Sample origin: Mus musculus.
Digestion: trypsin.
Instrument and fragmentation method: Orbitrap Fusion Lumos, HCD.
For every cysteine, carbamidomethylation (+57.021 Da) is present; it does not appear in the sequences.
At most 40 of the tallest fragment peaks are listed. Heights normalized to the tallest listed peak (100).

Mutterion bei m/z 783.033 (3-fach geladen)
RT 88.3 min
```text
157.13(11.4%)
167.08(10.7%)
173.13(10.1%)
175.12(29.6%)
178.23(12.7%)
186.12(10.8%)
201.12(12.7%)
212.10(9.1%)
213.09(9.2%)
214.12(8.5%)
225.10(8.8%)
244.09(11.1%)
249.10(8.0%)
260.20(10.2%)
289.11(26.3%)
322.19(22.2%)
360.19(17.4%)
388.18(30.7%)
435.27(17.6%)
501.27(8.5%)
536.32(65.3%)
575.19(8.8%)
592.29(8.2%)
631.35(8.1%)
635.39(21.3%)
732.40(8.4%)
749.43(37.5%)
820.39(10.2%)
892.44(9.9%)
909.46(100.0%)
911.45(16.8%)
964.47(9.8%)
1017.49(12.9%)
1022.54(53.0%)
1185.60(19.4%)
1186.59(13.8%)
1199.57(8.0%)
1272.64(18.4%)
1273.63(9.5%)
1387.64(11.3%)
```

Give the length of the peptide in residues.
The peptide has 20 residues.

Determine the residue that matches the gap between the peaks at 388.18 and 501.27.
The step is 113.09; leucine or isoleucine (L/I) has residue mass 113.08 and matches it.

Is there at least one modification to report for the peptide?
Nope.

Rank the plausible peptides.
SSNVLSEDQDSYLCNVTLFR
Assignment confidence: 0.99

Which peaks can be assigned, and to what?
y1 at 175.12, y2 at 322.19, y3 at 435.27, y4 at 536.32, y5 at 635.39, y6 at 749.43, y7 at 909.46, y8 at 1022.54, y9 at 1185.60, y10 at 1272.64, b3 at 289.11, b4 at 388.18, b5 at 501.27, y6-NH3 at 732.40, y7-NH3 at 892.44, a4 at 360.19, internal LS-CO at 173.13, internal NV-CO at 186.12, internal LS at 201.12, internal NV at 214.12, internal DQ at 244.09

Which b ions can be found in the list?
b3, b4 and b5.

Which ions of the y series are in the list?
y1, y2, y3, y4, y5, y6, y7, y8, y9 and y10.